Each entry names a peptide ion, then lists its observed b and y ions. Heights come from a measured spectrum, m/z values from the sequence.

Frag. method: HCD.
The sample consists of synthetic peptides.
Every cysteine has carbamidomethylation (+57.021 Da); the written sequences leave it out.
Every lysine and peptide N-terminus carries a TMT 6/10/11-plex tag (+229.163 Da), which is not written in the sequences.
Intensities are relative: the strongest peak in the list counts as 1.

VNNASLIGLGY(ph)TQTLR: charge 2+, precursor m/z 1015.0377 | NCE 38
175.119/0.93 (y1)
288.203/0.22 (y2)
329.239/1.00 (b1)
389.251/0.20 (y3)
443.282/0.57 (b2)
517.309/0.21 (y4)
557.324/0.66 (b3)
618.357/0.13 (y5)
628.362/0.61 (b4)
715.394/0.83 (b5)
828.478/0.93 (b6)
861.387/0.06 (y6)
918.408/0.27 (y7)
941.562/0.62 (b7)
998.583/0.44 (b8)
1031.492/0.11 (y8)
1088.514/0.71 (y9)
1111.667/0.25 (b9)
1168.689/0.11 (b10)
1201.598/0.28 (y10)
1314.682/0.11 (y11)
1401.714/0.20 (y12)
1411.718/0.05 (b11)
1472.751/0.13 (y13)
1586.794/0.06 (y14)
1700.837/0.10 (y15)

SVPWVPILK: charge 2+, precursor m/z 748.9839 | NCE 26
317.202/0.13 (b1)
376.276/0.11 (y1)
416.271/1.00 (b2)
489.360/0.07 (y2)
513.323/0.02 (b3)
541.352/0.04 (y7++)
590.886/0.02 (y8++)
699.497/0.71 (y4)
798.471/0.50 (b5)
984.644/0.04 (y6)
1008.608/0.04 (b7)
1081.697/0.81 (y7)
1121.692/0.06 (b8)
1180.766/0.04 (y8)

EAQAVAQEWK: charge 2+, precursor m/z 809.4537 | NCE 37
359.213/0.68 (b1)
376.276/0.59 (y1)
430.250/0.45 (b2)
558.308/0.85 (b3)
562.355/0.69 (y2)
629.346/1.00 (b4)
630.351/0.14 (y9++)
691.398/0.31 (y3)
728.414/0.70 (b5)
799.451/0.40 (b6)
819.456/0.24 (y4)
890.493/0.52 (y5)
927.510/0.26 (b7)
989.562/0.21 (y6)
1056.552/0.28 (b8)
1060.599/0.19 (y7)
1188.657/0.07 (y8)
1242.632/0.06 (b9)
1259.695/0.13 (y9)

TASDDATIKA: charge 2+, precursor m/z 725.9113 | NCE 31
331.218/0.44 (b1)
402.255/0.27 (b2)
447.313/0.37 (y2)
489.287/0.14 (b3)
560.397/0.19 (y3)
604.314/0.43 (b4)
661.445/0.15 (y4)
681.387/0.64 (b9++)
719.341/1.00 (b5)
732.482/0.80 (y5)
790.378/0.18 (b6)
847.509/0.47 (y6)
891.426/0.31 (b7)
1004.510/0.30 (b8)
1049.568/0.29 (y8)
1120.605/0.31 (y9)

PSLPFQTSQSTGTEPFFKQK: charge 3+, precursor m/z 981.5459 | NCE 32
376.276/0.28 (y1)
414.255/0.31 (b2)
431.300/0.07 (y3++)
504.334/0.21 (y2)
504.834/0.07 (y4++)
527.339/0.86 (b3)
626.895/1.00 (y6++)
691.416/0.14 (y7++)
741.940/0.07 (y8++)
770.450/0.14 (y9++)
771.460/0.24 (b5)
820.974/0.10 (y10++)
861.592/0.10 (y3)
899.519/0.28 (b6)
928.520/0.07 (y12++)
972.036/0.07 (y13++)
1000.567/0.14 (b7)
1008.661/0.10 (y4)
1022.559/0.07 (y14++)
1086.589/0.03 (y15++)
1087.599/0.14 (b8)
1155.729/0.07 (y5)
1208.649/0.31 (y17++)
1215.657/0.07 (b9)
1252.782/0.34 (y6)
1284.181/0.07 (b19++)
1302.689/0.03 (b10)
1539.894/0.03 (y9)

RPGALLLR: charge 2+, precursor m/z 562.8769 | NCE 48
175.119/1.00 (y1)
288.203/0.10 (y2)
306.195/0.11 (b4++)
362.737/0.11 (b5++)
370.245/0.06 (y7++)
386.271/0.22 (b1)
401.287/0.04 (y3)
419.279/0.07 (b6++)
514.371/0.02 (y4)
540.346/0.03 (b3)
585.408/0.03 (y5)
611.383/0.09 (b4)
642.430/0.06 (y6)
724.467/0.13 (b5)
739.482/0.45 (y7)
837.551/0.07 (b6)

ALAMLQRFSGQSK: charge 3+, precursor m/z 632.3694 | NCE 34
301.207/0.53 (b1)
368.214/0.01 (y5++)
376.276/0.32 (y1)
414.291/0.34 (b2)
441.748/0.01 (y6++)
463.308/0.48 (y2)
485.328/0.58 (b3)
507.310/0.28 (b7++)
519.798/0.07 (y7++)
580.844/0.04 (b8++)
583.828/0.05 (y8++)
591.366/0.15 (y3)
616.369/1.00 (b4)
624.360/0.05 (b9++)
640.370/0.13 (y9++)
648.388/0.46 (y4)
652.871/0.05 (b10++)
705.890/0.19 (y10++)
716.900/0.11 (b11++)
729.453/0.54 (b5)
735.420/0.56 (y5)
741.408/0.43 (y11++)
760.416/0.08 (b12++)
797.950/0.55 (y12++)
857.512/0.21 (b6)
882.488/0.52 (y6)
1160.681/0.02 (b8)
1166.648/0.02 (y8)
1247.713/0.01 (b9)
1279.732/0.02 (y9)
1304.735/0.02 (b10)
1410.772/0.02 (y10)
1432.793/0.02 (b11)

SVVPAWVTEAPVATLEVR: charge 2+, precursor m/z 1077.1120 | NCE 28
175.119/0.04 (y1)
274.187/0.09 (y2)
317.202/0.05 (b1)
416.271/0.27 (b2)
515.339/1.00 (b3)
612.392/0.01 (b4)
617.362/0.01 (y5)
683.429/0.09 (b5)
688.399/0.01 (y6)
819.946/0.03 (y15++)
869.508/0.10 (b6)
884.520/0.10 (y8)
955.557/0.10 (y9)
968.577/0.09 (b7)
1069.624/0.04 (b8)
1084.600/0.04 (y10)
1185.647/0.11 (y11)
1198.667/0.06 (b9)
1269.704/0.07 (b10)
1284.716/0.09 (y12)
1470.795/0.06 (y13)
1536.862/0.01 (b13)
1541.832/0.02 (y14)
1638.885/0.32 (y15)
1737.953/0.04 (y16)
1837.022/0.01 (y17)
1880.037/0.01 (b16)

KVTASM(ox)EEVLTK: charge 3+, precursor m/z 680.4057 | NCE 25
294.218/0.03 (b1++)
295.707/0.01 (y3++)
343.752/0.06 (b2++)
376.276/0.33 (y1)
394.276/0.11 (b3++)
429.794/0.12 (b4++)
473.310/0.13 (b5++)
477.323/0.79 (y2)
546.828/0.21 (b6++)
587.428/0.03 (b1)
590.407/0.79 (y3)
611.349/0.30 (b7++)
675.871/0.78 (b8++)
686.497/0.02 (b2)
689.476/0.39 (y4)
725.405/1.00 (b9++)
781.947/0.51 (b10++)
787.544/0.02 (b3)
818.518/0.19 (y5)
832.471/0.18 (b11++)
858.581/0.05 (b4)
945.613/0.04 (b5)
947.561/0.13 (y6)
1092.649/0.02 (b6)
1094.596/0.03 (y7)
1181.629/0.03 (y8)
1221.691/0.01 (b7)
1252.666/0.02 (y9)
1350.734/0.01 (b8)

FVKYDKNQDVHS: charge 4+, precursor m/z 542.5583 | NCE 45
106.050/0.01 (y1)
243.109/0.31 (y2)
342.177/0.05 (y3)
377.239/0.17 (b1)
417.286/0.25 (b3++)
476.307/0.07 (b2)
490.309/0.13 (b6+++)
498.818/0.05 (b4++)
528.324/0.14 (b7+++)
556.331/0.29 (b5++)
571.010/0.08 (b8+++)
609.352/1.00 (b9+++)
642.375/0.02 (b10+++)
791.982/0.01 (b7++)
913.524/0.01 (b9++)
1111.655/0.02 (b5)

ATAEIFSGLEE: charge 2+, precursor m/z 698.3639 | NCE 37
148.060/0.06 (y1)
277.103/0.04 (y2)
301.207/0.04 (b1)
390.187/0.01 (y3)
402.255/0.07 (b2)
473.292/0.12 (b3)
602.335/1.00 (b4)
715.419/0.98 (b5)
862.487/0.27 (b6)
949.519/0.18 (b7)
1006.541/0.45 (b8)
1119.625/0.04 (b9)

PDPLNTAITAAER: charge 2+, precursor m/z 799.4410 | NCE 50
175.119/0.58 (y1)
304.162/0.06 (y2)
327.223/0.03 (b1)
375.199/0.06 (y3)
442.250/1.00 (b2)
446.236/0.09 (y4)
539.303/0.16 (b3)
547.283/0.04 (y5)
652.387/0.16 (b4)
660.367/0.02 (y6)
731.405/0.03 (y7)
766.430/0.13 (b5)
867.477/0.04 (b6)
938.514/0.03 (b7)
1156.632/0.06 (y11)